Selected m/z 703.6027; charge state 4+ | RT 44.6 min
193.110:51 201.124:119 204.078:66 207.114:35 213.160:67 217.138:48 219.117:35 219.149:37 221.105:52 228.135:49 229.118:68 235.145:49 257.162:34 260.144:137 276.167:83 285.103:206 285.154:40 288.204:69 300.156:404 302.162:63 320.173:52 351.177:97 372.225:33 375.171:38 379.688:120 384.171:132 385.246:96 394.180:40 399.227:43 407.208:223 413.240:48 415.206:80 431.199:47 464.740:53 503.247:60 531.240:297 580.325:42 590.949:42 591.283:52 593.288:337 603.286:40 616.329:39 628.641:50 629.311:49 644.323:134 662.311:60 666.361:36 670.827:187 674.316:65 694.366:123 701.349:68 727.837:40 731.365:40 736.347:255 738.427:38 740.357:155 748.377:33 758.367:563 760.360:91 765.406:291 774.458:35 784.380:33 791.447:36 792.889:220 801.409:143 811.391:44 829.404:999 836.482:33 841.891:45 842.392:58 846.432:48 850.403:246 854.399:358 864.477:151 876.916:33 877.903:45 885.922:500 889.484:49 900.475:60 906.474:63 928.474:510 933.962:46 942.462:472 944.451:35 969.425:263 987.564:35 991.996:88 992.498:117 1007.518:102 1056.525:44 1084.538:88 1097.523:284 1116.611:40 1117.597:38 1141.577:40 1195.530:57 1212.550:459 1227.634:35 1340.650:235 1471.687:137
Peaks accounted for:
  276.167 y2 +TR
  407.208 y3 +M
  593.288 y4 +W
  740.357 y5 +F
  854.399 y6 +N
  969.425 y7 +D
  1097.523 y8 +K
  1212.550 y9 +D
  1340.650 y10 +K
  670.827 y10++
  1471.687 y11 +M
  736.347 y11++
  792.889 y12++ +I
  850.403 y13++ +D
  885.922 y14++ +A
  590.949 y14+++
  942.462 y15++ +L
  628.641 y15+++
  991.996 y16++ +V
  1084.538 y19++ +GGA
  285.103 b2 +HM[+15.9949]
  384.171 b3 +V
  531.240 b4 +F
  644.323 b5 +L
  701.349 b6 +G
  351.177 b6++
  758.367 b7 +G
  379.688 b7++
  829.404 b8 +A
  415.206 b8++
  928.474 b9 +V
  464.740 b9++
  1227.634 b12 +LAD
  1195.530 y9-NH3
  662.311 y10-NH3++
  727.837 y11-NH3++
  784.380 y12-NH3++
  841.891 y13-NH3++
  876.916 y14-H2O++
  221.105 b2-CH4SO
  320.173 b3-CH4SO
  580.325 b5-CH4SO
  694.366 b7-CH4SO
  765.406 b8-CH4SO
  811.391 b8-H2O
  864.477 b9-CH4SO
  503.247 a4
  616.329 a5
  801.409 a8
  900.475 a9
  201.124 int DI-CO
  213.160 int VL
  228.135 int LGG
  229.118 int DI
  260.144 int MK
  300.156 int LAD
  372.225 int KDK
  375.171 int MKD
  394.180 int M[+15.9949]VF
  399.227 int VLAD
  413.240 int LADI
  431.199 int ADIM
  591.283 y14+++ 13C
  842.392 y13-NH3++ 13C
  992.498 y16++ 13C
Match: HM[+15.9949]VFLGGAVLADIMKDKDNFWMTR 99%
PTMs: oxidation on M2
Calculated mass: 2810.3706 Da
Error: +3.9 ppm
Share of listed intensity explained: 86%
Bond coverage: 21 of 23
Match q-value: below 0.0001
Order not shown by the fragments: H1-M2, T23-R24

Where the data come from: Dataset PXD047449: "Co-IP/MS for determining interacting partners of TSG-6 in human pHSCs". Taxon: Homo sapiens. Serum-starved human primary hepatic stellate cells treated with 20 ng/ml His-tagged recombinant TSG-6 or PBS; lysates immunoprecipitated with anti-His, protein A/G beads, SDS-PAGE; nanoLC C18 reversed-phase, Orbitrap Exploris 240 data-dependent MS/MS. Peptides were produced with trypsin as the protease. Ion dissociation was performed by HCD.